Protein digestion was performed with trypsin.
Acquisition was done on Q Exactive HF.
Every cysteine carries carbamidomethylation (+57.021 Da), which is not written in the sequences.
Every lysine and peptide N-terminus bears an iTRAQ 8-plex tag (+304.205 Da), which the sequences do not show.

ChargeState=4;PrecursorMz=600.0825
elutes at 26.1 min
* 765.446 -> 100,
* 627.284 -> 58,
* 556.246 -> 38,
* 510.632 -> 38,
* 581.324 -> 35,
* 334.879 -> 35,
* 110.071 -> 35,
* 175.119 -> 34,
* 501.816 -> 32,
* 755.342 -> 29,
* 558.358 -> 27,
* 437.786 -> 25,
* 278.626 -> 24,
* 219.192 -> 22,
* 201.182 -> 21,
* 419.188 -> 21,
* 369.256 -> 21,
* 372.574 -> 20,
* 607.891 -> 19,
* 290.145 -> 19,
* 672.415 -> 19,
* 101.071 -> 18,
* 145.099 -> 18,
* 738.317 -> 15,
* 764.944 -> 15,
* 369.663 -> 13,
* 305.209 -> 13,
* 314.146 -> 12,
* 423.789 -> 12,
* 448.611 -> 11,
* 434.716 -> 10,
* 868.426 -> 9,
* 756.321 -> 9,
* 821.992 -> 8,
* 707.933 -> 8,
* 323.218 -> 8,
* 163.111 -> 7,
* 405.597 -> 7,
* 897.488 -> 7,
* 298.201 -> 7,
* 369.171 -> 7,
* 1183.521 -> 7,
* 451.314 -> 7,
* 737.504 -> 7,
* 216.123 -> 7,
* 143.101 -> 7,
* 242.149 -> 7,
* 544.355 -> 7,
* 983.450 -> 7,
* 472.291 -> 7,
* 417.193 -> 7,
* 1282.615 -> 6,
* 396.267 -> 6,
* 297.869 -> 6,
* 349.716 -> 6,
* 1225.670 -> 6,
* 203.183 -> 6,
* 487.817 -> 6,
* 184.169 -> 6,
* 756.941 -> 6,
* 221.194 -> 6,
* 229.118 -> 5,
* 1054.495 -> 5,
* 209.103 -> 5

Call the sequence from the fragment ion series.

The 4+ precursor ion, m/z 600.0825, has neutral mass 2396.301 Da.

Stepping through the y ions from the C-terminus, beginning from water plus a proton (19.018):
y1 175.119: +156.101 = R
y2 290.145: +115.026 = D
y3 419.188: +129.043 = E
y4 556.246: +137.058 = H
y5 627.284: +71.038 = A
y6 755.342: +128.058 = Q
y7 868.426: +113.084 = L/I
y8 983.450: +115.024 = D
y9 1054.495: +71.045 = A
y10 1183.521: +129.026 = E
Gap between the last y ion and the whole peptide (MH+): 1213.79 = unidentified residues

Combined: [1213.79 Da]EADLQAHEDR. These steps give only the mass of each gap. Mass does not tell L from I, so L stands for either.

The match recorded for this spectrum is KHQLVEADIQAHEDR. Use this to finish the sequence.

(+304.21)-K(+304.21)HQLV accounts for the 1213.79 gap (calc. 1213.776).
Total: 2396.302 Da calculated, 2396.301 Da from the precursor.

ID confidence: 99%
Marked peaks:
- 175.119: y1
- 290.145: y2
- 419.188: y3
- 556.246: y4
- 278.626: y4(2+)
- 627.284: y5
- 314.146: y5(2+)
- 755.342: y6
- 868.426: y7
- 434.716: y7(2+)
- 983.450: y8
- 1054.495: y9
- 1183.521: y10
- 737.504: b1
- 369.256: b1(2+)
- 437.786: b2(2+)
- 501.816: b3(2+)
- 334.879: b3(3+)
- 558.358: b4(2+)
- 372.574: b4(3+)
- 607.891: b5(2+)
- 405.597: b5(3+)
- 672.415: b6(2+)
- 448.611: b6(3+)
- 707.933: b7(2+)
- 472.291: b7(3+)
- 765.446: b8(2+)
- 510.632: b8(3+)
- 821.992: b9(2+)
- 738.317: y6-NH3
- 369.171: y6-H2O(2+)
- 369.663: y6-NH3(2+)
- 756.941: b8-NH3(2+)
- 209.103: int(AH)
- 229.118: int(VE)
- 242.149: int(QL)
- 101.071: immonium Q
- 110.071: immonium H